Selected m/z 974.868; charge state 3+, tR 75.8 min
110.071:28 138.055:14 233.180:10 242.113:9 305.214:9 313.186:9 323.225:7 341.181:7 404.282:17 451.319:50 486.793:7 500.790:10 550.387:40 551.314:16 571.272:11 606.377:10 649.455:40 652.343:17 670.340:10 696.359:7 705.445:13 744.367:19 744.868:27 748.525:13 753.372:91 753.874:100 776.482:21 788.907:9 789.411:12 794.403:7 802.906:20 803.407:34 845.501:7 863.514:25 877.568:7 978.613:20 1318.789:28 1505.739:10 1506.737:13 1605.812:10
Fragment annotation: 451.319 [y1 +K[TMTpro]]; 550.387 [y2 +V]; 649.455 [y3 +V]; 748.525 [y4 +V]; 877.568 [y5 +E]; 978.613 [y6 +T]; 1318.789 [y10]; 404.282 [b1 +[TMTpro]-V]; 606.377 [b3 +TT]; 705.445 [b4 +V]; 776.482 [b5 +A]; 863.514 [b6 +S]; 500.790 [b7++ +H]; 551.314 [b8++ +T]; 652.343 [b10++ +SD]; 1505.739 [b12 +SD]; 753.372 [b12++]; 802.906 [b13++ +V]; 845.501 [b6-H2O]; 744.367 [b12-H2O++]; 242.113 [int. PSG]; 341.181 [int. VPSG]; 571.272 [int. PSGVTE]; 110.071 [immonium H]; 305.214 [cleaved tag]; 744.868 [b12-H2O++ isotope]; 753.874 [b12++ isotope]; 803.407 [b13++ isotope]; 1506.737 [b12 isotope]
Shortlist:
1. [TMTpro]-VTTVASHTSDSDVPSGVTEVVVK[TMTpro] | almost certain, 99%
Mods: a TMTpro tag on the N-terminus and a TMTpro tag on K23; Molecular formula: C114[13C]14H214N28[15N]4O44; Bond coverage: 16 of 22; Source protein: Clusterin (CLU, P10909); Protein's organism: Homo sapiens; Precursor neutral mass: 2921.582 Da; Residues whose order the peaks leave open: S9-D10, S11-D12, P14-V17

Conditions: The sample comes from Homo sapiens. Proteins were subjected to digestion with trypsin. How were the spectra acquired? On Orbitrap Exploris 480, using HCD.